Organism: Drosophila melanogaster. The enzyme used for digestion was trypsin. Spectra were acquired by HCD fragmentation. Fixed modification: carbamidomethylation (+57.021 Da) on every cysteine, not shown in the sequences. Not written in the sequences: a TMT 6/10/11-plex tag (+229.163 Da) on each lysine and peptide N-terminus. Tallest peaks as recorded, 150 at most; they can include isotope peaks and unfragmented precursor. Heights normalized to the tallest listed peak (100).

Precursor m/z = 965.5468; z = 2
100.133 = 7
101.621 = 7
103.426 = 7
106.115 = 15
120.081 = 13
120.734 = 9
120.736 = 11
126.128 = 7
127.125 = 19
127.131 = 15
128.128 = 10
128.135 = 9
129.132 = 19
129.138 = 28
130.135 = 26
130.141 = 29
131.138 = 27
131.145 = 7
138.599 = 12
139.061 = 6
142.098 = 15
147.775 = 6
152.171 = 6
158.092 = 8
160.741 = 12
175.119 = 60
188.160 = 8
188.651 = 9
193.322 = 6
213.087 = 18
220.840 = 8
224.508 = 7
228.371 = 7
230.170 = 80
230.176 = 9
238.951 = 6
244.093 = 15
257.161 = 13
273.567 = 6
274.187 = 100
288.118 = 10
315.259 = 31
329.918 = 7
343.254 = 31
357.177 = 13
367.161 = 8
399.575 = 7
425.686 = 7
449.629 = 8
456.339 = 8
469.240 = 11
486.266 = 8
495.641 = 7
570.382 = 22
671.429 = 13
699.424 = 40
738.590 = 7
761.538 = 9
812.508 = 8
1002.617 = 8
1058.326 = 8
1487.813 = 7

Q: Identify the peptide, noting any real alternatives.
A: LINEIFSEAVVPDVR (99%)

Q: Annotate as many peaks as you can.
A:
| m/z | ion |
|---|---|
| 175.119 | y1 |
| 274.187 | y2 |
| 486.266 | y4 |
| 343.254 | b1 |
| 456.339 | b2 |
| 570.382 | b3 |
| 699.424 | b4 |
| 812.508 | b5 |
| 158.092 | y1-NH3 |
| 257.161 | y2-NH3 |
| 469.240 | y4-NH3 |
| 315.259 | a1 |
| 671.429 | a4 |
| 213.087 | int(PD) |
| 244.093 | int(NE) |
| 288.118 | int(SEA) |
| 357.177 | int(INE) |
| 120.081 | imm. F |
| 230.170 | tag ion |
| 126.128 | tag reporter |
| 127.125 | tag reporter |
| 127.131 | tag reporter |
| 128.128 | tag reporter |
| 128.135 | tag reporter |
| 129.132 | tag reporter |
| 129.138 | tag reporter |
| 130.135 | tag reporter |
| 130.141 | tag reporter |
| 131.138 | tag reporter |
| 131.145 | tag reporter |

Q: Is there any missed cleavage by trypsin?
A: Missed sites: 0.